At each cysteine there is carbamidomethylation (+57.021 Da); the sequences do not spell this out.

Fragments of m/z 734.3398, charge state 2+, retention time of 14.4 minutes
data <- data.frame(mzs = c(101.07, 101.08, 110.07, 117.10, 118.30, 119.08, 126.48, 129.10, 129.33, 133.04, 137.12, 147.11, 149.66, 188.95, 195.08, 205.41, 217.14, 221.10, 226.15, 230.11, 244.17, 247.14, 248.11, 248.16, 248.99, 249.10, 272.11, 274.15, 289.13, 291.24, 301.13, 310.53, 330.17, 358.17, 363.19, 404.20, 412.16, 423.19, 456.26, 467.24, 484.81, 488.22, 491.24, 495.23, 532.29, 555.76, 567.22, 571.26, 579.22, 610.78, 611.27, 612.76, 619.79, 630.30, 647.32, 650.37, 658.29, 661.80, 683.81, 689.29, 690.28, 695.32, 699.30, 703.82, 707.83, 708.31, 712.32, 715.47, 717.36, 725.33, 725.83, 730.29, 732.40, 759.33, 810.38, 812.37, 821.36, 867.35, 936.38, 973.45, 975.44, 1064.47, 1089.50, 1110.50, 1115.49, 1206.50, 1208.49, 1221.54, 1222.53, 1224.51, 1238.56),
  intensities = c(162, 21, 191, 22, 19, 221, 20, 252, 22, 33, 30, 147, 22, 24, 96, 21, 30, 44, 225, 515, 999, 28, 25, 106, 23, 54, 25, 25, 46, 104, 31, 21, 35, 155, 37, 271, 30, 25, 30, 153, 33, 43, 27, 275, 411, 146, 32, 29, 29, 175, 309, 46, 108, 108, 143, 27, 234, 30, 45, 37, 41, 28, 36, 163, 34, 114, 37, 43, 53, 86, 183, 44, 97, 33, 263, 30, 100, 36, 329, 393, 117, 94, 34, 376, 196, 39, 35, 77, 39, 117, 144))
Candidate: TQQHYYDKCPK
Conf.: 0.99
Elemental formula: C64H94N18O20S
Precursor mass error: +2.6 ppm
Protein match: Glycogen phosphorylase, liver form (PYGL, P06737)
Position in protein: 71-81
Species: Homo sapiens
Order not fixed by the main ion series: none
Peaks accounted for:
147.11 y1
244.17 y2
404.20 y3
532.29 y4
647.32 y5
810.38 y6
973.45 y7
1110.50 y8
555.76 y8(2+)
1238.56 y9
619.79 y9(2+)
683.81 y10(2+)
230.11 b2
358.17 b3
495.23 b4
658.29 b5
821.36 b6
936.38 b7
1064.47 b8
1224.51 b9
612.76 b9(2+)
129.10 y1-H2O
226.15 y2-H2O
630.30 y5-NH3
1221.54 y9-NH3
610.78 y9-H2O(2+)
611.27 y9-NH3(2+)
1206.50 b9-H2O
467.24 a4
725.33 precursor-H2O(2+)
725.83 precursor-NH3(2+)
289.13 internal-KC
301.13 internal-HY
567.22 internal-YDKC
579.22 internal-HYYD
101.07 Q immonium
110.07 H immonium
133.04 C(cam) immonium

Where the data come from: The biological material was derived from Homo sapiens. Sample details: extract: whole proteome; method: triplex SILAC (light/medium/heavy), basic reversed-phase fractionation, Q Exactive; silac mix: light DMSO, medium lenalidomide 1 uM, heavy lenalidomide 10 uM; fraction: 10. Protease used: trypsin. Fragmentation technique: HCD.